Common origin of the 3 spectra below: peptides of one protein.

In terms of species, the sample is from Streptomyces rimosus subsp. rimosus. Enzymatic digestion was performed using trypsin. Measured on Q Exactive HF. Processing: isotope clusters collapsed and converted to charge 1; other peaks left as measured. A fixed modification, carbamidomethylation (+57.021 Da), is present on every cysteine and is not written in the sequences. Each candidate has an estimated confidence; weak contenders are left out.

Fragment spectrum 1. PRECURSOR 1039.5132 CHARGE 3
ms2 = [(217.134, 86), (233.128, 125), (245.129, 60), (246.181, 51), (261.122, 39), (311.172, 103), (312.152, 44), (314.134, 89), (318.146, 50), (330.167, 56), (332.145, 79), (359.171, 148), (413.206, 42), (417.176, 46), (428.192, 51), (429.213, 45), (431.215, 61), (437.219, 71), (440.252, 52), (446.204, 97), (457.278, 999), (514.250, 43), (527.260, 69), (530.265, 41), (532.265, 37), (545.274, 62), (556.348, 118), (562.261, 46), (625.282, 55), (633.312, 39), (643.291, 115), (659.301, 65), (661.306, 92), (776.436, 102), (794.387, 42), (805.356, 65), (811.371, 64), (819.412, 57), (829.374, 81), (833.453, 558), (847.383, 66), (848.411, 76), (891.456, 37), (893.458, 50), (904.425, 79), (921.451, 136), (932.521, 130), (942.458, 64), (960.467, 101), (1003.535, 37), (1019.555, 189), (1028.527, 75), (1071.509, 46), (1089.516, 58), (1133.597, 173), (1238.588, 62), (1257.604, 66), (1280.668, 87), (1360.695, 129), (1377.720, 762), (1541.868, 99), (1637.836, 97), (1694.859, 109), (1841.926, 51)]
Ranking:
1. TTEVTEWLESVFGPYPFNSVGGYVPNVK - 99%
Fragment assignments: 246.18 y2 | 457.28 y4 | 556.35 y5 | 776.44 y7 | 833.45 y8 | 932.52 y9 | 1019.56 y10 | 1133.60 y11 | 1280.67 y12 | 1377.72 y13 | 1637.84 y15 | 819.41 y15^2 | 1694.86 y16 | 1841.93 y17 | 332.15 b3 | 431.22 b4 | 532.27 b5 | 661.31 b6 | 847.38 b7 | 960.47 b8 | 1089.52 b9 | 440.25 y4-17 | 1360.70 y13-17 | 314.13 b3-18 | 413.21 b4-18 | 514.25 b5-18 | 643.29 b6-18 | 829.37 b7-18 | 942.46 b8-18 | 1071.51 b9-18 | 1257.60 b11-18 | 633.31 a6 | 217.13 internal PF-28 | 233.13 internal PY-28 | 245.13 internal PF | 261.12 internal PY | 311.17 internal VPN | 318.15 internal GPY | 330.17 internal TEV | 359.17 internal PFN | 417.18 internal TEW | 429.21 internal EWL | 446.20 internal PFNS | 530.27 internal TEWL | 545.27 internal PFNSV

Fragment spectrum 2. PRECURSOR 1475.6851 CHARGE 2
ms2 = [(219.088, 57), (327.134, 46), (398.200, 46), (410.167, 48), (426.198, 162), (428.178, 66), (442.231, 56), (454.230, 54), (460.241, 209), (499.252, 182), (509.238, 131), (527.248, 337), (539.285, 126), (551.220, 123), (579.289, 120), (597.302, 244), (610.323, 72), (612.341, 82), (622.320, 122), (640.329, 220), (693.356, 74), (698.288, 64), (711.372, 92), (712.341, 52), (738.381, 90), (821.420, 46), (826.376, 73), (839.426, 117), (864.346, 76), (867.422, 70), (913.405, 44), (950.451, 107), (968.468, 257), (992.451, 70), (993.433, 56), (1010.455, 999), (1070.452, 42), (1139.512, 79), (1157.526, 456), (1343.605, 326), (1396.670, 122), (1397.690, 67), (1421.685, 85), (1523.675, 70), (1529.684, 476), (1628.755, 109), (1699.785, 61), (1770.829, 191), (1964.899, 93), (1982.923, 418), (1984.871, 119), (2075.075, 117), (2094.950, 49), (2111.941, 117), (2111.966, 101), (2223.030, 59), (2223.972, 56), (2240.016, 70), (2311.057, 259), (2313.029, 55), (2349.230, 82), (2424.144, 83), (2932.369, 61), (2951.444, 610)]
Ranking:
1. TPDGGVIAQEPDAAVWWFPSNDHPTDK - 99%
Fragment assignments: 460.24 y4 | 597.30 y5 | 826.38 y7 | 913.41 y8 | 1010.46 y9 | 1157.53 y10 | 1343.61 y11 | 1529.68 y12 | 1628.76 y13 | 1699.79 y14 | 1770.83 y15 | 1982.92 y17 | 2111.94 y18 | 2240.02 y19 | 2311.06 y20 | 2424.14 y21 | 428.18 b5 | 527.25 b6 | 640.33 b7 | 711.37 b8 | 839.43 b9 | 968.47 b10 | 1421.69 b15 | 442.23 y4-18 | 579.29 y5-18 | 992.45 y9-18 | 993.43 y9-17 | 1139.51 y10-18 | 1964.90 y17-18 | 2094.95 y18-17 | 410.17 b5-18 | 509.24 b6-18 | 622.32 b7-18 | 693.36 b8-18 | 821.42 b9-18 | 950.45 b10-18 | 499.25 a6 | 612.34 a7 | 426.20 internal AQEP | 454.23 internal PDAAV | 539.29 internal PDGGVI | 551.22 internal PSNDH

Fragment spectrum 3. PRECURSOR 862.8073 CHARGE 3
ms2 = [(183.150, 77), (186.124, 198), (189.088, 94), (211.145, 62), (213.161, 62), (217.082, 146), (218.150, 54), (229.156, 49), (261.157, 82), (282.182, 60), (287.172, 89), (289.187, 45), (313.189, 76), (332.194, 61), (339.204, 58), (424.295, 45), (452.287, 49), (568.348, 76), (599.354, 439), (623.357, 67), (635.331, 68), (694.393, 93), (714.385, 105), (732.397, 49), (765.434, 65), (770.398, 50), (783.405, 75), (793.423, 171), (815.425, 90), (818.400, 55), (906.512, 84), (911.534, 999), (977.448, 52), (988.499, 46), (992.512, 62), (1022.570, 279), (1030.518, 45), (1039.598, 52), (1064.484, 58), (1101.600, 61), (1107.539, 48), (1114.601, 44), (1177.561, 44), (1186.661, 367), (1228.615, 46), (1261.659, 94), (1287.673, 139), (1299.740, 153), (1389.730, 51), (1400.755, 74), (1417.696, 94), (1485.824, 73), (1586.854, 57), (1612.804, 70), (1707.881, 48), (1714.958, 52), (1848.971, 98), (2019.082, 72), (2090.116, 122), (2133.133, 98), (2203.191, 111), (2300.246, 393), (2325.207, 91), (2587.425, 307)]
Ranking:
1. TGKPLAGLFDTWLFQPSKPAAAAAK - 99%
Fragment assignments: 218.15 y2 | 289.19 y3 | 599.35 y7 | 911.53 y10 | 1039.60 y11 | 1186.66 y12 | 1299.74 y13 | 1485.82 y14 | 1586.85 y15 | 1848.97 y17 | 2019.08 y19 | 2090.12 y20 | 2203.19 y21 | 2300.25 y22 | 287.17 b3 | 568.35 b6 | 313.19 b7^2 | 1101.60 b11 | 1287.67 b12 | 1400.76 b13 | 1022.57 y11-17 | 635.33 b12-18^2 | 183.15 internal PL-28 | 186.12 internal GK | 189.09 internal DT-28 | 211.15 internal PL | 217.08 internal DT | 282.18 internal PLA | 339.20 internal PLAG | 452.29 internal PLAGL

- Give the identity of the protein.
  Aminopeptidase N (pepN1, A0ABY3YV62).

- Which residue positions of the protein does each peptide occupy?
  TPDGGVIAQEPDAAVWWFPSNDHPTDK (147-173), TTEVTEWLESVFGPYPFNSVGGYVPNVK (261-288), TGKPLAGLFDTWLFQPSKPAAAAAK (443-467).

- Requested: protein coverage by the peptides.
  16%, that is 80 of 505 residues.